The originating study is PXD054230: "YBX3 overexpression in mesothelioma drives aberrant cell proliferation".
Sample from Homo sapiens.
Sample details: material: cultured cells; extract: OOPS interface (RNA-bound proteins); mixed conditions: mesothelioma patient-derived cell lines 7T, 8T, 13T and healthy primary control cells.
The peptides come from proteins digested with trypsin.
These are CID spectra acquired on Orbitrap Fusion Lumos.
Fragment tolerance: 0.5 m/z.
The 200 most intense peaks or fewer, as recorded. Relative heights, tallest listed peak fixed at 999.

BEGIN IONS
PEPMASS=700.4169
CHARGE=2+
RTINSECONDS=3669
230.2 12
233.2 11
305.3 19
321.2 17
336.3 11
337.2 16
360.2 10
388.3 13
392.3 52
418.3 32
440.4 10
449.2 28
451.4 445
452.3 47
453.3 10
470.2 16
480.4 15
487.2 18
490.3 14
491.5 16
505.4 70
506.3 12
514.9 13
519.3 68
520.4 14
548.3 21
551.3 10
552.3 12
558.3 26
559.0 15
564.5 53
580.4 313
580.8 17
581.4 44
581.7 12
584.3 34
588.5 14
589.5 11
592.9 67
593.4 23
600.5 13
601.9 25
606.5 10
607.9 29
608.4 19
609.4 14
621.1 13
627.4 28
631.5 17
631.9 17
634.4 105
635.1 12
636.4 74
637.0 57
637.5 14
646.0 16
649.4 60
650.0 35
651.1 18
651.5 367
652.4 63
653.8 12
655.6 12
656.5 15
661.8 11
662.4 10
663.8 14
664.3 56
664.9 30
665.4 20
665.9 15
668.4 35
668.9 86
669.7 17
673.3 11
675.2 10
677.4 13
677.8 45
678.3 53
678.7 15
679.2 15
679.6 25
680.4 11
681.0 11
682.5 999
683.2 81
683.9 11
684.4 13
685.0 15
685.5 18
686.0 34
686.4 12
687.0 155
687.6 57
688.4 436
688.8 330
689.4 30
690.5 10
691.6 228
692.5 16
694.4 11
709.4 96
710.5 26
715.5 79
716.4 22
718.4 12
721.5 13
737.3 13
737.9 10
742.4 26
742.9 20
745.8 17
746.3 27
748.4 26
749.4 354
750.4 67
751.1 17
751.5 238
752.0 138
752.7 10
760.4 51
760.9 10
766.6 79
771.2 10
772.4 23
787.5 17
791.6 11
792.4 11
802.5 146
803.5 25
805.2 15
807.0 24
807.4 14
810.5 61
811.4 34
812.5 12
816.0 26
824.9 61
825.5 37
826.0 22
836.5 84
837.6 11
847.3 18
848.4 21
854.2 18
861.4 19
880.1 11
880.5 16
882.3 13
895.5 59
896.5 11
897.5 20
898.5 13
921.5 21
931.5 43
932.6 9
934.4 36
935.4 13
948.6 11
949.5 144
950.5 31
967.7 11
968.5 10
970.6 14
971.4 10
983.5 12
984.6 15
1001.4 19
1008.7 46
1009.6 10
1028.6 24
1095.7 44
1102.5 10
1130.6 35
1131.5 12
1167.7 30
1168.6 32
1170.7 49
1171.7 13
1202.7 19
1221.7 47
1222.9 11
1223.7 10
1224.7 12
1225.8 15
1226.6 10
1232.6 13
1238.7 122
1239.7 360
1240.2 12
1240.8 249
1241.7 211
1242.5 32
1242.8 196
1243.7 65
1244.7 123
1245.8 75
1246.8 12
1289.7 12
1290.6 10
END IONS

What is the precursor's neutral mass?
The calculation (m/z − 1.00728) × 2 returns 1398.819 Da.

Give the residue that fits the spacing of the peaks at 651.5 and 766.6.
The match is aspartate (D): gap 115.1, residue mass 115.0.

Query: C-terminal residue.
K, lysine.

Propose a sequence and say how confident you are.
(+304.21)-SIEDSIK(+304.21) 99%

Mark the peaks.
y1 at 451.4; y2 at 564.5; y3 at 651.5; y4 at 766.6; y5 at 895.5; y6 at 1008.7; b1 at 392.3; b2 at 505.4; b3 at 634.4; b4 at 749.4; b5 at 836.5; b6 at 949.5; y4-H2O at 748.4; b6-H2O at 931.5; a6 at 921.5; precursor-H2O^2 at 691.6; y1 13C at 452.3; b2 13C at 506.3; y3 13C at 652.4; b4 13C at 750.4; b5 13C at 837.6; y5 13C at 896.5; b6-H2O 13C at 932.6; b6 13C at 950.5; y6 13C at 1009.6

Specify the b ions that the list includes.
b1, b2, b3, b4, b5 and b6.